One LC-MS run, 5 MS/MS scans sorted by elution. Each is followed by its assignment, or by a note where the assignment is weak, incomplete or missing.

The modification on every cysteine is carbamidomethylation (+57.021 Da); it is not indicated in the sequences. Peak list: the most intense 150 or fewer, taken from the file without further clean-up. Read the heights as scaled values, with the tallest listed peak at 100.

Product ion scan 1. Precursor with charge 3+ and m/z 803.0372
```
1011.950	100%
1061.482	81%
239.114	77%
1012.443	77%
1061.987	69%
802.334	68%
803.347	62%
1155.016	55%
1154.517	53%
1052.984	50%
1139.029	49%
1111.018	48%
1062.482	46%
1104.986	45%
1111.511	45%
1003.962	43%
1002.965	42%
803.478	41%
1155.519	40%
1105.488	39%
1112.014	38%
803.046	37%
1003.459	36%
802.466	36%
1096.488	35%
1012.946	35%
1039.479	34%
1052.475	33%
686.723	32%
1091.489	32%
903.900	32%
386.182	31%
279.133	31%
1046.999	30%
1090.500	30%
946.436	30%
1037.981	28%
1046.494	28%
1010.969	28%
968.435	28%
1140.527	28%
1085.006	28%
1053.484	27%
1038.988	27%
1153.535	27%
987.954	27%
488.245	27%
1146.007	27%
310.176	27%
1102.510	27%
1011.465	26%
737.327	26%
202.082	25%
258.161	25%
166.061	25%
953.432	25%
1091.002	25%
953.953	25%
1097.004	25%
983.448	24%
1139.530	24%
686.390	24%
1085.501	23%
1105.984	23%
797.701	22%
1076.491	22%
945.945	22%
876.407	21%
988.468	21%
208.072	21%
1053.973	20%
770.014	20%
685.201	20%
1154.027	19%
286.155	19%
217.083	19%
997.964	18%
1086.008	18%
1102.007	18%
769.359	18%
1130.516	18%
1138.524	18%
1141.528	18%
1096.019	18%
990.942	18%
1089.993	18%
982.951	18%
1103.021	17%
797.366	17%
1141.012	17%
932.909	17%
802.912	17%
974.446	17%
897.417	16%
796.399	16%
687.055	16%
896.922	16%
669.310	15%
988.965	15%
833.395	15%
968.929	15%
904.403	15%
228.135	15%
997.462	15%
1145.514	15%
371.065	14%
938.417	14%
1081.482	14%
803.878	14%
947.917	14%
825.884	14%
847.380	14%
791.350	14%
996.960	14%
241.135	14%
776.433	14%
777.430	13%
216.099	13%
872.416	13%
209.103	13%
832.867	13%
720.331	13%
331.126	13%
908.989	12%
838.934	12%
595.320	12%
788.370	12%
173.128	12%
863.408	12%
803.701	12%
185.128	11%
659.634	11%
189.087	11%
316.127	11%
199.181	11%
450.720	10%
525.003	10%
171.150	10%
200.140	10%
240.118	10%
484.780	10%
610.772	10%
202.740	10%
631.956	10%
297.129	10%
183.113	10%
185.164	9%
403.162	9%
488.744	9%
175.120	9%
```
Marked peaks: no assignments
Best hit: unknown

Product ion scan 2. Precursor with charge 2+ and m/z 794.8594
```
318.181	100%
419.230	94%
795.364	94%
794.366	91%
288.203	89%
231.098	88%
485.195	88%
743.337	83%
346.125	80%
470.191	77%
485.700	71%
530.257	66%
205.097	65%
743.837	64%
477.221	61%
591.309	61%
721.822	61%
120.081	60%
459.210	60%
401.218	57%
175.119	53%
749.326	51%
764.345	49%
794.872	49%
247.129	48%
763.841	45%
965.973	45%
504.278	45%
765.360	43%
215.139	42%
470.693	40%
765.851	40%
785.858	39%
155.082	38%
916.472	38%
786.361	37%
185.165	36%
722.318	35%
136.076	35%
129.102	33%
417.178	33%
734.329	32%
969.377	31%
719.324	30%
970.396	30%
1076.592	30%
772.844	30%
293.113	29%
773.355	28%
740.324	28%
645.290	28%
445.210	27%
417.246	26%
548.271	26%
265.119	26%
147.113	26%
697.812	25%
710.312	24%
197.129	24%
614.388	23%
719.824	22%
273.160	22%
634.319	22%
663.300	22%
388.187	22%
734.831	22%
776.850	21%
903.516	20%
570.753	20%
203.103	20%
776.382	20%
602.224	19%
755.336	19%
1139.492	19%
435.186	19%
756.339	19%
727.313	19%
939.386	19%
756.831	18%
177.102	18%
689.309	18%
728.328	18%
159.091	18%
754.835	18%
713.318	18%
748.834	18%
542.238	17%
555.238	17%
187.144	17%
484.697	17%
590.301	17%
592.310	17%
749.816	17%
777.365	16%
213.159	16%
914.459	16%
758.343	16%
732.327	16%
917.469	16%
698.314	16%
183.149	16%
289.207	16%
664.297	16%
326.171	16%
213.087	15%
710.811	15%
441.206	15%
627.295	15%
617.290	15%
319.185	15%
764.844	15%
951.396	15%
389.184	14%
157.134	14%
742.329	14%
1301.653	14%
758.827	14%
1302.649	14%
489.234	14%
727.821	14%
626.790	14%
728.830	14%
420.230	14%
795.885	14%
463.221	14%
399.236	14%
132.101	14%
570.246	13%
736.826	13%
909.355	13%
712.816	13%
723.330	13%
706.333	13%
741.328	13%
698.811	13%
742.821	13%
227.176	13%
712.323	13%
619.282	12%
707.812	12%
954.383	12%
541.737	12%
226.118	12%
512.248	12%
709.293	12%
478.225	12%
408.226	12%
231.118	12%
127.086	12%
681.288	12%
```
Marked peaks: no assignments
Best hit: not identified

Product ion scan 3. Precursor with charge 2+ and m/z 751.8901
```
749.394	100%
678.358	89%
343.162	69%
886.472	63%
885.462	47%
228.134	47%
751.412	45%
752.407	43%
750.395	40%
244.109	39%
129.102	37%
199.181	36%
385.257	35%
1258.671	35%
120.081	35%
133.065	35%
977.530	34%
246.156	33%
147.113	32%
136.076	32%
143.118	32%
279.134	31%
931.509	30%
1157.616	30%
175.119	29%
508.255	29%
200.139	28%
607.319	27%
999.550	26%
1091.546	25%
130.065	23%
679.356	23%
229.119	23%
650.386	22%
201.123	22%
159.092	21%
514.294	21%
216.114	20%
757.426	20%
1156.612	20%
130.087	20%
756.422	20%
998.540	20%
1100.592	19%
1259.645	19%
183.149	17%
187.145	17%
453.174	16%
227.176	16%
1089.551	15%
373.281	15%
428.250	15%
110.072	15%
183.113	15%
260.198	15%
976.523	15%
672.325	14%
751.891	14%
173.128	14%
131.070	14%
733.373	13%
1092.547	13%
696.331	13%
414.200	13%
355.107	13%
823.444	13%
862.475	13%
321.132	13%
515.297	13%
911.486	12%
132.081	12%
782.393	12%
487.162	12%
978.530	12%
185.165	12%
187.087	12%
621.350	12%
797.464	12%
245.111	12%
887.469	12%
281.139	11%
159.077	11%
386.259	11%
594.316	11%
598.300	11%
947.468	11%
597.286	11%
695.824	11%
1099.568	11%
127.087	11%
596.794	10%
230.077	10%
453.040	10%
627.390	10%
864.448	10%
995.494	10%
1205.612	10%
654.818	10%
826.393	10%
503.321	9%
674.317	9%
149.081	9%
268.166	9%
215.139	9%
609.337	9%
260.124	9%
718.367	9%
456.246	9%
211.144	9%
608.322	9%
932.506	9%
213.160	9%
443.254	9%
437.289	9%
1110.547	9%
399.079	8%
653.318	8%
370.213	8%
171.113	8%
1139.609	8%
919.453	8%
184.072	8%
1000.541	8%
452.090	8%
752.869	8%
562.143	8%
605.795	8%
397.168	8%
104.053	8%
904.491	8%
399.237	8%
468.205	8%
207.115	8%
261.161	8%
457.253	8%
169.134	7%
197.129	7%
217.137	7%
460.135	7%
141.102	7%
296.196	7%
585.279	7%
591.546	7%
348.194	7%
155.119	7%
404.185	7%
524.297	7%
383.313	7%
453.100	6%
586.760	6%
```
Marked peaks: no assignments
Best hit: not identified

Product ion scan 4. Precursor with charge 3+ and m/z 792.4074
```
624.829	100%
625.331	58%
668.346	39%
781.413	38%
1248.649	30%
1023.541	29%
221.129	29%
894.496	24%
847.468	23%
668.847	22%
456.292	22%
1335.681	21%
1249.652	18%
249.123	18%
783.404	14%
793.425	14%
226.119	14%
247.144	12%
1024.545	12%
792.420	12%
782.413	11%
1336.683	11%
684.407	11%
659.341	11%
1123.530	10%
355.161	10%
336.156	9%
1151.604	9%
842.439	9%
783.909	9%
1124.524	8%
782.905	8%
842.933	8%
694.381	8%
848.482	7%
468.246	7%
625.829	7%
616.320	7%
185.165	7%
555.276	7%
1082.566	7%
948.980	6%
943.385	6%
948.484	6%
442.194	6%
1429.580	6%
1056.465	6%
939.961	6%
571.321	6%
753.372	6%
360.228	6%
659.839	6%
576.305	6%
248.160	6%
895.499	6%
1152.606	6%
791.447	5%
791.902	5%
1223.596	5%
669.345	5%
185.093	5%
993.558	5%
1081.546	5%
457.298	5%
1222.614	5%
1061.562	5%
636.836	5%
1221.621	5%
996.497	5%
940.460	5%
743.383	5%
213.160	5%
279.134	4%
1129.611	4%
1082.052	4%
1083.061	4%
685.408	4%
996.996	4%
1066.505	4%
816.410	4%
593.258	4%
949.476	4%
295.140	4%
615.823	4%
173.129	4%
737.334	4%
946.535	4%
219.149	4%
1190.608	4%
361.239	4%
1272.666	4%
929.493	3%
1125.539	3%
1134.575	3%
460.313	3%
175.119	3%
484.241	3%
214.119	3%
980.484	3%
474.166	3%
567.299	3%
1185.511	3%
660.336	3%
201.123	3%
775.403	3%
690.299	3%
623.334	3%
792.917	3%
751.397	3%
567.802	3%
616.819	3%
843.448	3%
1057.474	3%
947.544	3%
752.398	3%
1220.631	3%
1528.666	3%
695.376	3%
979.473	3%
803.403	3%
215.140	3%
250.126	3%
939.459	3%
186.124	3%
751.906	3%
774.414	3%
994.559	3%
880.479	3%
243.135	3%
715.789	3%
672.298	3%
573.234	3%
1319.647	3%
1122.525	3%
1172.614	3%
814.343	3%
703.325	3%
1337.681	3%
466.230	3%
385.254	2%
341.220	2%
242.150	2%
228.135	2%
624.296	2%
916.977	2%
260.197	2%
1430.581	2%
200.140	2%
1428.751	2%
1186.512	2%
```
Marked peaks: no assignments
Best hit: no confident match

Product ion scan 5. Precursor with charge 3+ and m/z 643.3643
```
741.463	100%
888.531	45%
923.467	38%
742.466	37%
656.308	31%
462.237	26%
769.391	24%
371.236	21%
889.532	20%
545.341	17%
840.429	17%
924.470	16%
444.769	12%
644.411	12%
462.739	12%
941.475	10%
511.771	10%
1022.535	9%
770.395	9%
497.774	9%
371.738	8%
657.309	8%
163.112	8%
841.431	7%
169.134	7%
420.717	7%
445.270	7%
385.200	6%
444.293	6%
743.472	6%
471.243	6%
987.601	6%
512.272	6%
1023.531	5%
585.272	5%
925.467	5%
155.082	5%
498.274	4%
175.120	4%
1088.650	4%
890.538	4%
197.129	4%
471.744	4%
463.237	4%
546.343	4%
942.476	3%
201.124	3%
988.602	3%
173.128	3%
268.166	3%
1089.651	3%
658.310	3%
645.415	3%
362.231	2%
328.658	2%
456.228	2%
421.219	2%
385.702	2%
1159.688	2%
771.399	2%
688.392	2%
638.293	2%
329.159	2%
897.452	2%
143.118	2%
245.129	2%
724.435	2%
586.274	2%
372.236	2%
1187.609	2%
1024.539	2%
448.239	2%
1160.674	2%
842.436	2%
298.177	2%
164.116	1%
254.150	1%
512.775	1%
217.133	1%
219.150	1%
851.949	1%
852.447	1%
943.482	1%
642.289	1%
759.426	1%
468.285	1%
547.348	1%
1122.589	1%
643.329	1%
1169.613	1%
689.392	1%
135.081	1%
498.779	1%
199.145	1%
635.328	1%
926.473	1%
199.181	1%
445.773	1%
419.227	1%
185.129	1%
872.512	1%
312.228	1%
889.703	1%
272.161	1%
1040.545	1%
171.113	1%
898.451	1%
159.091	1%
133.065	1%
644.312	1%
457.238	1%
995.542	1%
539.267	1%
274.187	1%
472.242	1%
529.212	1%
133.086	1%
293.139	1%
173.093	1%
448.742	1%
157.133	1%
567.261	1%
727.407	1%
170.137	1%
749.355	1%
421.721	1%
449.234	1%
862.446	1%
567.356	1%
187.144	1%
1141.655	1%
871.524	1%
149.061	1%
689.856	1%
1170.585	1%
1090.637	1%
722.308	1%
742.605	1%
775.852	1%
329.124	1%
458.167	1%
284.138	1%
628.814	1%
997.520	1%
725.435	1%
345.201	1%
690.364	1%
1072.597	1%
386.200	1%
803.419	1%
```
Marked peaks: no assignments
Best hit: none found

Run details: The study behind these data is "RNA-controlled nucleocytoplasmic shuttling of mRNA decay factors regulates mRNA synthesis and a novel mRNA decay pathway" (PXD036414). Sample origin: Saccharomyces cerevisiae. The study asks how nucleocytoplasmic shuttling of the yeast mRNA decay factor Xrn1, imported by the karyopherin Kap120 through two nuclear localization sequences, controls mRNA synthesis and decay. Proteomics runs profile the interactome of FLAG-tagged Xrn1 purified from yeast. Recorded for this sample: treatment: anti-FLAG pull-down (bait Xrn1-FLAG); extract: SDS-PAGE in-gel tryptic digest. Digestion of the proteins employed trypsin. MS/MS on Q Exactive, fragmentation by HCD.